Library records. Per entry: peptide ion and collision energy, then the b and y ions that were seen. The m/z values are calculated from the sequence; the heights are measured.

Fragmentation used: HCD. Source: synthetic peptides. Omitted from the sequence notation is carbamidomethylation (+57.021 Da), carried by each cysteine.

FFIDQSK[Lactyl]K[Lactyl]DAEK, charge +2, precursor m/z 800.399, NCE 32
147.113 191 y1
276.155 52 y2
295.144 999 b2
347.193 138 y3
408.228 82 b3
431.729 20 y6²⁺
462.219 203 y4
475.245 14 y7²⁺
523.255 96 b4
539.275 20 y8²⁺
569.793 6 b8²⁺
596.788 52 y9²⁺
627.306 14 b9²⁺
651.314 12 b5
653.330 59 y10²⁺
662.336 210 y5
738.346 22 b6
862.452 208 y6
949.484 359 y7
1077.542 197 y8
1138.578 3 b8
1192.569 556 y9
1305.653 353 y10
1324.642 3 b10
1452.722 3 y11

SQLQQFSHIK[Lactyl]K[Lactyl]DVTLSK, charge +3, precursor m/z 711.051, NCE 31
147.113 217 y1
216.098 999 b2
234.145 327 y2
274.176 5 y5²⁺
329.182 91 b3
331.690 14 y6²⁺
347.229 177 y3
431.748 33 y7²⁺
448.277 124 y4
457.241 65 b4
547.345 37 y5
585.299 31 b5
588.348 6 y9²⁺
635.333 6 b10²⁺
656.877 96 y10²⁺
662.372 57 y6
700.393 122 y11²⁺
732.367 4 b6
773.927 113 y12²⁺
837.957 74 y13²⁺
862.488 64 y7
892.963 126 b14²⁺
901.986 101 y14²⁺
949.505 6 b15²⁺
956.458 5 b8
958.528 307 y15²⁺
1062.604 96 y8
1069.542 12 b9
1175.688 101 y9
1269.659 4 b10
1312.747 40 y10
1399.779 9 y11

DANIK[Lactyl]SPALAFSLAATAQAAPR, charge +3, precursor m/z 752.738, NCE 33
172.108 11 y3²⁺
175.119 149 y1
187.071 165 b2
272.172 458 y2
301.114 582 b3
343.209 223 y3
414.198 278 b4
414.246 200 y4
435.222 34 b8²⁺
491.764 73 b9²⁺
527.282 54 b10²⁺
542.305 325 y5
600.817 19 b11²⁺
613.342 413 y6
614.314 190 b5
644.333 37 b12²⁺
701.346 112 b6
714.389 669 y7
785.426 944 y8
856.464 999 y9
869.436 145 b8
969.548 286 y10
982.520 134 b9
1053.557 192 b10
1056.580 295 y11
1203.648 206 y12
1274.685 119 y13
1387.769 30 y14
1458.806 54 y15

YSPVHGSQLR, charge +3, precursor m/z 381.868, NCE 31
175.119 263 y1
251.103 161 b2
288.203 27 y2
349.191 999 y6²⁺
398.725 104 y7²⁺
416.262 44 y3
447.251 384 y8²⁺
485.243 128 b9²⁺
490.767 387 y9²⁺
503.294 91 y4
560.315 452 y5
697.374 319 y6
796.442 84 y7

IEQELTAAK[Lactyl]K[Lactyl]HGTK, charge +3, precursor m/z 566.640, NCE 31
147.113 269 y1
243.134 999 b2
248.160 100 y2
305.182 467 y3
321.682 6 y5²⁺
371.193 242 b3
421.740 185 y6²⁺
442.241 490 y4
457.259 266 y7²⁺
492.777 404 y8²⁺
500.235 114 b4
543.301 865 y9²⁺
599.843 349 y10²⁺
613.319 51 b5
642.357 419 y5
664.364 343 y11²⁺
697.370 23 b11²⁺
714.367 20 b6
728.394 559 y12²⁺
776.404 43 b13²⁺
785.404 3 b7
792.915 492 y13²⁺
842.473 374 y6
856.441 10 b8
913.510 566 y7
984.547 597 y8
1085.595 627 y9
1198.679 310 y10
1327.722 90 y11

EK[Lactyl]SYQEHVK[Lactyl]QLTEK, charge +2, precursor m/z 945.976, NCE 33
147.113 553 y1
276.155 459 y2
330.166 689 b2
377.203 893 y3
417.198 610 b3
490.287 519 y4
527.798 60 y8²⁺
618.346 362 y5
701.336 72 b10²⁺
708.320 95 b5
737.880 222 y11²⁺
781.396 291 y12²⁺
818.462 999 y6
837.362 111 b6
881.455 149 y13²⁺
917.530 419 y7
974.421 365 b7
1054.589 766 y8
1073.490 521 b8
1183.632 376 y9
1273.606 385 b9
1311.690 240 y10
1401.664 314 b10
1474.754 263 y11
1514.749 169 b11
1561.786 328 y12

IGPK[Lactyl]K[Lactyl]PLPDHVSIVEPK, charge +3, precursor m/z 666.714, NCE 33
147.113 354 y1
171.113 155 b2
187.108 35 y3²⁺
244.166 999 y2
268.166 57 b3
373.208 33 y3
383.229 45 b6²⁺
454.764 130 y8²⁺
468.282 85 b4
472.277 40 y4
512.277 36 y9²⁺
560.803 313 y10²⁺
585.361 27 y5
614.340 44 b10²⁺
617.346 68 y11²⁺
665.872 242 y12²⁺
668.398 231 b5
672.393 290 y6
765.451 94 b6
765.930 150 y13²⁺
771.461 150 y7
865.988 49 y14²⁺
878.535 48 b7
908.520 84 y8
914.514 76 y15²⁺
943.025 60 y16²⁺
1023.547 58 y9
1120.600 374 y10
1330.737 223 y12
1530.853 40 y13

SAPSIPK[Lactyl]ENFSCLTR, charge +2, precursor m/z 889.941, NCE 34
159.076 357 b2
175.119 843 y1
256.129 539 b3
276.167 323 y2
343.161 999 b4
389.251 205 y3
456.245 317 b5

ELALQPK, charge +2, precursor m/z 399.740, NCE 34
147.113 108 y1
243.134 42 b2
243.158 7 y4²⁺
244.166 999 y2
278.676 9 y5²⁺
314.171 9 b3
372.224 106 y3
485.308 175 y4
556.345 419 y5
669.429 14 y6

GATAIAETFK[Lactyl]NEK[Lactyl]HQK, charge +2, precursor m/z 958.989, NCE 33
129.066 48 b2
147.113 207 y1
230.114 604 b3
275.171 135 y2
301.151 999 b4
412.230 528 y3
414.235 214 b5
485.272 113 b6
612.346 366 y4
614.314 90 b7
652.336 68 y9²⁺
741.389 183 y5
752.376 155 y11²⁺
855.432 420 y6
1055.548 410 y7
1202.616 443 y8
1303.664 619 y9
1432.707 529 y10
1503.744 958 y11
1505.748 313 b13
1616.828 185 y12

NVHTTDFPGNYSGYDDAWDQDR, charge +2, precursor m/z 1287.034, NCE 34
175.119 694 y1
351.178 713 b3
418.204 999 y3
452.225 208 b4
533.231 324 y4
668.300 559 b6
790.348 843 y6
905.375 328 y7
1327.519 223 y11
1758.699 490 y15

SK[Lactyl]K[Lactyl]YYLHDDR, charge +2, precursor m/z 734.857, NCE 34
175.119 420 y1
288.155 496 b2
290.146 677 y2
405.173 226 y3
488.271 583 b3
491.225 16 y7²⁺
542.232 436 y4
591.283 86 y8²⁺
651.335 70 b4
655.316 416 y5
691.341 38 y9²⁺
814.398 27 b5
818.379 651 y6
981.442 999 y7
1064.541 14 b7
1179.568 44 b8
1181.559 864 y8
1294.595 21 b9

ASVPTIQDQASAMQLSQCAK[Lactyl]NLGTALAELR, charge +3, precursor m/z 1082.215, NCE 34
159.076 32 b2
175.119 210 y1
209.126 5 y3²⁺
258.145 34 b3
288.203 386 y2
355.198 14 b4
417.246 194 y3
456.245 28 b5
488.283 305 y4
569.329 27 b6
601.367 222 y5
629.362 5 y11²⁺
672.404 233 y6
697.388 14 b7
773.452 195 y7
830.473 999 y8
940.473 27 b9
943.557 343 y9
1011.511 38 b10
1057.600 604 y10
1098.543 34 b11
1169.580 64 b12
1257.716 291 y11
1300.620 24 b13
1328.753 236 y12
1428.679 18 b14
1541.763 14 b15